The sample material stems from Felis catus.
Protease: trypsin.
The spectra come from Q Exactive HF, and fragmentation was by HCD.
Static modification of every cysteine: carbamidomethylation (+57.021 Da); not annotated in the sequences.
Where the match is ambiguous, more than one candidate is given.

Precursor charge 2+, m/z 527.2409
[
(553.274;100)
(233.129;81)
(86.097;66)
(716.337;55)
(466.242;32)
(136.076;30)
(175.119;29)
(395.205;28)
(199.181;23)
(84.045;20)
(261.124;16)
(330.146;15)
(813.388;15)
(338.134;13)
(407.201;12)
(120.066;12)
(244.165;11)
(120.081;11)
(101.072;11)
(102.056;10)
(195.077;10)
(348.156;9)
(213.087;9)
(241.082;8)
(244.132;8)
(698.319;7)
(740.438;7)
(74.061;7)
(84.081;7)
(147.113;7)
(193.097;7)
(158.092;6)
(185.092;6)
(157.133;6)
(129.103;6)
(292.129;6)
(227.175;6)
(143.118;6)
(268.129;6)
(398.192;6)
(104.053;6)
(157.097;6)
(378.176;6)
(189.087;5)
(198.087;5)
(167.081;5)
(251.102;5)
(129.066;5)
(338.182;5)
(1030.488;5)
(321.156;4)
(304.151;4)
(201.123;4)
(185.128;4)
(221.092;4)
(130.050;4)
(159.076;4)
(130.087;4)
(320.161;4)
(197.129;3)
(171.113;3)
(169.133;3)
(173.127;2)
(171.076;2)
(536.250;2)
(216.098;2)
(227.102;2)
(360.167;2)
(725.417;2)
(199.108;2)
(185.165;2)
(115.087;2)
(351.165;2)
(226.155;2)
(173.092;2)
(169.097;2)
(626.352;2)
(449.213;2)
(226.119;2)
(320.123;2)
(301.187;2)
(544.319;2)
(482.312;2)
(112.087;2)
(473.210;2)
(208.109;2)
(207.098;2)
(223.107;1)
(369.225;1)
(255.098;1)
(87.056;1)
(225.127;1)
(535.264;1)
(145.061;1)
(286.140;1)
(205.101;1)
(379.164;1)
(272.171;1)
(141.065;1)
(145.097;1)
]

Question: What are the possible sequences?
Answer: [-17.0265]-QEPYSAGYR
Confidence: almost certain, 99%
Other possibilities: none in contention

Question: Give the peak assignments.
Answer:
a1	84.045
Imm-Q	101.072
Imm-E	102.056
Imm-R-NH3	112.087
int. AG	129.066
Imm-Y	136.076
int. SA-H2O	141.065
y1-NH3	158.092
int. SA	159.076
y1	175.119
int. GY-CO	193.097
int. SAG-H2O	198.087
int. EP-CO	199.108
a2	213.087
int. SAG	216.098
int. GY	221.092
int. YS-CO	223.107
int. EP	227.102
int. PY-CO	233.129
b2	241.082
int. YS	251.102
int. PY	261.124
int. AGY	292.129
b3-H2O	320.123
y2-NH3	321.156
int. PYS-H2O	330.146
b3	338.134
y2	338.182
int. PYS	348.156
y3-NH3	378.176
int. YSAG	379.164
y3	395.205
y7-H2O 2+	398.192
y7 2+	407.201
y4-NH3	449.213
y4	466.242
y5-H2O	535.264
y5-NH3	536.250
y5	553.274
y6-H2O	698.319
y6	716.337
y7	813.388

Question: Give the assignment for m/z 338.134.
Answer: The ion at m/z 338.134 is b3, corresponding to the first 3 residues (QEP), charge 1+.

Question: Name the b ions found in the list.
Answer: b2 and b3.